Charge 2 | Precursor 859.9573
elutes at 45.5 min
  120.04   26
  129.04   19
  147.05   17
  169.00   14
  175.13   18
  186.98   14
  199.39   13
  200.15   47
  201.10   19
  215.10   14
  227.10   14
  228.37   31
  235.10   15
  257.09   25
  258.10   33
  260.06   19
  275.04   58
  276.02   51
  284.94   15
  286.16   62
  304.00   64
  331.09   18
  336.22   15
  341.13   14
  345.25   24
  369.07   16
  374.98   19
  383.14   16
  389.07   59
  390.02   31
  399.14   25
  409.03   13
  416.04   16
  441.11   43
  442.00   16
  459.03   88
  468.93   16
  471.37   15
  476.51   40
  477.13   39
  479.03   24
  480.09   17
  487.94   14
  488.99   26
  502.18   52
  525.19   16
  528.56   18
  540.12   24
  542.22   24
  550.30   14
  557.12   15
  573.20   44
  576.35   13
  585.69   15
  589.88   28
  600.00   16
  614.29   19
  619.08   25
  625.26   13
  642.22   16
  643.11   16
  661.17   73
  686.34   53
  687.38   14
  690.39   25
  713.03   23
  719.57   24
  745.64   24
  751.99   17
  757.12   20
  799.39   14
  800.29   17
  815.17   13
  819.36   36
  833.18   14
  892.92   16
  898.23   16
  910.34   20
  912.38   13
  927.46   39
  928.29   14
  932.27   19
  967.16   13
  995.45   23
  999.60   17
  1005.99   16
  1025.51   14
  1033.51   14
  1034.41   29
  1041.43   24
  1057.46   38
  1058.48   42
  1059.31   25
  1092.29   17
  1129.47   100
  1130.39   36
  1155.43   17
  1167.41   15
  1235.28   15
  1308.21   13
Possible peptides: {"[Acetyl]-MTSDIAMQLIAILEK": "very strong, 99%"}
Mods: acetylation on the N-terminus | Backbone bonds with an ion: 11 of 14 | Taxon: Drosophila melanogaster | Measured neutral mass: 1717.900 Da | Stretches of unproven order: M1-T2, S3-D4, L13-E14
Fragment matches: 147.05 -> y1, 275.04 -> b2, 389.07 -> y3, 459.03 -> b4-H2O, 477.13 -> b4, 502.18 -> y4, 573.20 -> y5, 661.17 -> b6, 686.34 -> y6, 687.38 -> y6 isotope, 799.39 -> y7, 927.46 -> y8, 928.29 -> y8 isotope, 1041.43 -> y9-NH3, 1058.48 -> y9, 1059.31 -> y9 isotope, 1129.47 -> y10, 1130.39 -> y10 isotope

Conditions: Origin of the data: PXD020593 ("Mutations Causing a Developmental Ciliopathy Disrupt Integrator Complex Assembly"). The study's record names Drosophila melanogaster and Homo sapiens. Sample details: strain: S2. Proteins were digested with trypsin. Instrument: Orbitrap Fusion. MS2 resolution: low (0.5 m/z tolerance).